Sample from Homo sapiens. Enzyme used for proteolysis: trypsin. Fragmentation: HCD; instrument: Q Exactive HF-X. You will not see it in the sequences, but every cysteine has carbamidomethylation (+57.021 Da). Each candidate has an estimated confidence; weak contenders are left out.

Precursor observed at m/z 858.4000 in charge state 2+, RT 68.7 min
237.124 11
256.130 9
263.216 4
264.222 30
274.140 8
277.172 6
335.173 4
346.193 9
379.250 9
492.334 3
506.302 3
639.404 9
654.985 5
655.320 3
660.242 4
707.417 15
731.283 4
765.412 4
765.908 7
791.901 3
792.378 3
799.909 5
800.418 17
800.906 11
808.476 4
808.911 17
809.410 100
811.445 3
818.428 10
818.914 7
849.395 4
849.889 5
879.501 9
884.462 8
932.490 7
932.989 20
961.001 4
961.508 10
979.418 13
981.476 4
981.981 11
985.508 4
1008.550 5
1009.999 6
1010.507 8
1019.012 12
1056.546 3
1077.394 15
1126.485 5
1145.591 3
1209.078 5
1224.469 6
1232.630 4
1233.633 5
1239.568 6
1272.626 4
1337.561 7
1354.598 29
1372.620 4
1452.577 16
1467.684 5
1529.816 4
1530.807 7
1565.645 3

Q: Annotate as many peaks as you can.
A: y2+ +LK[Label:2H(4)] = 264.222 | y3+ +D = 379.250 | y4+ +L = 492.334 | y5+ +F = 639.404 | y7+ +GD = 811.445 | y9+ +SS = 985.508 | y10+ +A = 1056.546 | y12+ +SE = 1272.626 | b2+ +R[Label:13C(6)]N = 277.172 | b5+ +S[Phospho]SE = 660.242 | b6+ +A = 731.283 | b10+ = 1077.394 | b11+ +F = 1224.469 | b12+ +L = 1337.561 | b13+ +D = 1452.577 | b14+ +L = 1565.645 | b3-H3PO4+ = 346.193 | b10-H3PO4+ = 979.418 | b11-H3PO4+ = 1126.485 | b12-H3PO4+ = 1239.568 | b13-H3PO4+ = 1354.598 | b14-H3PO4+ = 1467.684 | precursor-H3PO4++ = 809.410 | precursor-H2O++ = 849.395 | precursor-NH3++ = 849.889

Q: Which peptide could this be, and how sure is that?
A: R[Label:13C(6)]NS[Phospho]SEASSGDFLDLK[Label:2H(4)] (95%)

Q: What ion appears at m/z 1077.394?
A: Peak at m/z 1077.394, assigned b10+: the first 10 residues (RNSSEASSGD), charge 1+.

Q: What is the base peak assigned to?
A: That's precursor-H3PO4++ at m/z 809.410, in other words the whole peptide after loss of phosphoric acid.

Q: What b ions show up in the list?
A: b2, b5, b6, b10, b11, b12, b13 and b14.